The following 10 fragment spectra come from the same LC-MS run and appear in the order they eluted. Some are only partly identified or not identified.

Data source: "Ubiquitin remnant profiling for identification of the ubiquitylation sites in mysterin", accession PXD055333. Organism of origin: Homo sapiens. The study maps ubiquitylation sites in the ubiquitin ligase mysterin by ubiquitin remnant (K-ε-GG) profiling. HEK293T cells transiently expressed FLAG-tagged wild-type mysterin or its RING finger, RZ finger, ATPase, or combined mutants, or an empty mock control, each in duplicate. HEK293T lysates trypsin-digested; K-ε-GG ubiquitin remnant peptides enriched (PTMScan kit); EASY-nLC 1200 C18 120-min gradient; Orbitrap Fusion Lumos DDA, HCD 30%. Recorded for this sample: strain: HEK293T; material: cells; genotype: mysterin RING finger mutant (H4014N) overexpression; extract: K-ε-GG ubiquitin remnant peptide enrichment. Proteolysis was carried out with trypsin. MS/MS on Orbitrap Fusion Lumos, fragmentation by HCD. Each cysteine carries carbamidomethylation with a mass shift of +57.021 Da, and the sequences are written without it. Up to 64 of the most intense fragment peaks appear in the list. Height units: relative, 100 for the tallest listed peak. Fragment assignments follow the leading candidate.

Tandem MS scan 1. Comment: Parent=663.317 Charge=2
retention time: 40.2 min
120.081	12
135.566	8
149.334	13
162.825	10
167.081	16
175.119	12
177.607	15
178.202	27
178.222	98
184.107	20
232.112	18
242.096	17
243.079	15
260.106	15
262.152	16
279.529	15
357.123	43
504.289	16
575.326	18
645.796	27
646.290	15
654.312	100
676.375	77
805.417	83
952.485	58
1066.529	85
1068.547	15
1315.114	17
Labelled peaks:
y1 175.119
y2 262.152
y3 504.289
y4 575.326
y5 676.375
y6 805.417
y7 952.485
y8 1066.529
b2 260.106
b2-H2O 242.096
b2-NH3 243.079
b3-NH3 357.123
a2 232.112
p-H2O++ 654.312
immonium F 120.081
Proposed sequence: QMNFETAK(gg)SR
Est. probability: 0.99
Modified residues: a diglycine remnant of ubiquitin on K8 | Chemical formula: C54H88N18O19S | Backbone bonds with an ion: 8 of 9 | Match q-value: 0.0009 | Order taken from the database: Q1-M2

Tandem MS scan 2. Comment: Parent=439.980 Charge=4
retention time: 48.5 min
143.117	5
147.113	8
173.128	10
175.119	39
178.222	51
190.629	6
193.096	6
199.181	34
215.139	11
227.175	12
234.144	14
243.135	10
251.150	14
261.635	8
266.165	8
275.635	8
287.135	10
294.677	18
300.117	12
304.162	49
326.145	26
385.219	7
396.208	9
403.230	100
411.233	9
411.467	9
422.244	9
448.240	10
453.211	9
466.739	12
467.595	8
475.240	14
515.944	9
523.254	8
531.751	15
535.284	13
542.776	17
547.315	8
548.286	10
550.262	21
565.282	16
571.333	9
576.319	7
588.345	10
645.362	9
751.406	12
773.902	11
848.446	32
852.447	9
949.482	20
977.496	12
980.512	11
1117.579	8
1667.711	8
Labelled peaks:
y1 175.119
y2 304.162
y3 403.230
y4 645.362
b3 300.117
b5 550.262
b5++ 275.635
b7++ 396.208
b9 949.482
b9++ 475.240
y2-NH3 287.135
y3-H2O 385.219
internal SDLH 453.211
Proposed sequence: PSDLHLQTGYK(gg)VER
Est. probability: 0.99
Modified residues: a diglycine remnant of ubiquitin on K11 | Chemical formula: C76H121N23O25 | Backbone bonds with an ion: 8 of 13 | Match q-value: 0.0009 | Order taken from the database: P1-D3, L4-H5, L6-Q7, T8-G9

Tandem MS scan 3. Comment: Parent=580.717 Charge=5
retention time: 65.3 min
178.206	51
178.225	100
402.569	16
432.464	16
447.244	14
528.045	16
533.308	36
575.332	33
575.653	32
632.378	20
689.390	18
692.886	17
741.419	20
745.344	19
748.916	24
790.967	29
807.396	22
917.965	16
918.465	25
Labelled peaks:
y5 689.390
y7 918.465
b12++ 692.886
b13++ 741.419
b14++ 790.967
Proposed sequence: ILRPGGCLFLKEPVETAVDNNSK(gg)VK selected as M+1
Est. probability: 0.50
Close rivals: ILRPGGCLFLKEPVETAVDNNSKVK(gg) selected as M+1, 0.10
Same sequence; the site is what is uncertain.

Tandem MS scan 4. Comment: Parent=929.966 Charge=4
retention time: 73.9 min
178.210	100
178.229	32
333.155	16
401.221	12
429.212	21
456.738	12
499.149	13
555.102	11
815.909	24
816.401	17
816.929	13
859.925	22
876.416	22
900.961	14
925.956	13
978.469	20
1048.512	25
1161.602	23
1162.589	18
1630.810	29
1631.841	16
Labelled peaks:
y8 876.416
y10 1048.512
y11 1161.602
y16 1630.810
y16++ 815.909
b3 333.155
b4-NH3 429.212
Proposed sequence: QGFIVVK(gg)GHSTCLSEGALSPDGTVLATASHDGYVK selected as M+1
Est. probability: 0.60

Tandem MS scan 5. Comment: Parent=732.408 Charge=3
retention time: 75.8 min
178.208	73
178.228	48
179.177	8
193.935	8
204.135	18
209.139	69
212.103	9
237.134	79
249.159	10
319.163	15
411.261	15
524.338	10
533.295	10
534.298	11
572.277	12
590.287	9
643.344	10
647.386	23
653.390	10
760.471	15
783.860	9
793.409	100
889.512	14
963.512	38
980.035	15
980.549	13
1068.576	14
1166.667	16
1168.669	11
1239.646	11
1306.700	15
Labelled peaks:
y2 204.135
y3 319.163
y5 533.295
y7 793.409
y9 963.512
y11 1306.700
y17++ 980.035
b2 237.134
b5 534.298
b6 647.386
b7 760.471
b8 889.512
a2 209.139
internal PSLI 411.261
internal PSLILE 653.390
Proposed sequence: HVPSLILETK(gg)GIPYTLN(deam)GK
Est. probability: 0.75

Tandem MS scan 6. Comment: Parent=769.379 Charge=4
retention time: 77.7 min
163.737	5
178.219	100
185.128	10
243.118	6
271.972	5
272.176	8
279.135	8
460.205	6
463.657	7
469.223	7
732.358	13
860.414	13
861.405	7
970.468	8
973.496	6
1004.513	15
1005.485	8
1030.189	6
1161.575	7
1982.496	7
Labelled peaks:
y6 732.358
y7 860.414
y8 973.496
b3 460.205
b8 970.468
a2 272.176
Proposed sequence: WLCPSTKPGEK(gg)PSELFELQEDEALR selected as M+1
Est. probability: 0.30
Close rivals: WLCPSTK(gg)PGEKPSELFELQEDEALR selected as M+1, 0.25
Same sequence; the site is what is uncertain.

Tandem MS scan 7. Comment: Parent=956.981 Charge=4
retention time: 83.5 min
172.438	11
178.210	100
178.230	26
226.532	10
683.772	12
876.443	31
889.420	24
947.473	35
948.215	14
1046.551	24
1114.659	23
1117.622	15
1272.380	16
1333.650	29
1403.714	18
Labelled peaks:
y8 876.443
y9 947.473
y10 1046.551
y13 1403.714
Proposed sequence: QRPDLGSAQK(gg)GLQVDLQSDGAAAEDIVASEQSLGQK selected as M+1
Est. probability: 0.55

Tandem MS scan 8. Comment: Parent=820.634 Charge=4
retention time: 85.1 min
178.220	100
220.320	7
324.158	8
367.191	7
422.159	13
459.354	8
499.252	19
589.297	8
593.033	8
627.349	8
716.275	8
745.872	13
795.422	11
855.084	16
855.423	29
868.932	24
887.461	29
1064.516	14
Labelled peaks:
y11++ 745.872
y13++ 868.932
y21+++ 855.084
b3 422.159
y21+++ M+1 855.423
Proposed sequence: YEEMYPPEIGDFAFVTDNTYTK(gg)HQIR selected as M+1
Est. probability: 0.60

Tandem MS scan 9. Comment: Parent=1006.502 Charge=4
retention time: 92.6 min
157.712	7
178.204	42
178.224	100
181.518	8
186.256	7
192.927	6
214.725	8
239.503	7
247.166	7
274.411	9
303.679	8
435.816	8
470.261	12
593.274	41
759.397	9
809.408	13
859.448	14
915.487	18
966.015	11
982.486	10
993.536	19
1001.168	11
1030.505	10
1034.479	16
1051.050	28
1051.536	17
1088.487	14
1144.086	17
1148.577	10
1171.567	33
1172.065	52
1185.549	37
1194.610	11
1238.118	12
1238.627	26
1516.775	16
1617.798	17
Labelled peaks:
y4 470.261
y12 1516.775
y13 1617.798
y13++ 809.408
y15++ 915.487
y17++ 993.536
y18++ 1051.050
y19++ 1144.086
y20++ 1194.610
y21++ 1238.118
b10 1034.479
y21++ M+1 1238.627
Proposed sequence: ILGQEGDASYLASEISTWDGVIVTPSEK(gg)AYEKPPEK selected as M+1
Est. probability: 0.45
Close rivals: ILGQEGDASYLASEISTWDGVIVTPSEKAYEK(gg)PPEK selected as M+1, 0.45
Same sequence; the site is what is uncertain.

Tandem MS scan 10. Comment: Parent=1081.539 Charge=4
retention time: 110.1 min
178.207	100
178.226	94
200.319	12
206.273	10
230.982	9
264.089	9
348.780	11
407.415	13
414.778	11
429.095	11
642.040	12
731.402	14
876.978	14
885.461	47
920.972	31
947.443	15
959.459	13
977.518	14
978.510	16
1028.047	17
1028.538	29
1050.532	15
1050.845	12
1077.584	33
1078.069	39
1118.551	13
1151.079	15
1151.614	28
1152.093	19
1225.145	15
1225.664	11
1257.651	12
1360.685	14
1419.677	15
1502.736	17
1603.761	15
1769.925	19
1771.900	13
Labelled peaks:
y10 1257.651
y14 1769.925
y14++ 885.461
y15++ 920.972
y16++ 977.518
y17++ 1028.047
y18++ 1077.584
y23++ 1360.685
b8 731.402
b12 1118.551
b17 1603.761
Proposed sequence: FTGAGILAMANAGPDTN(deam)GSQFFVTLAPTQWLDGK(gg)HTIFGR
Est. probability: 0.50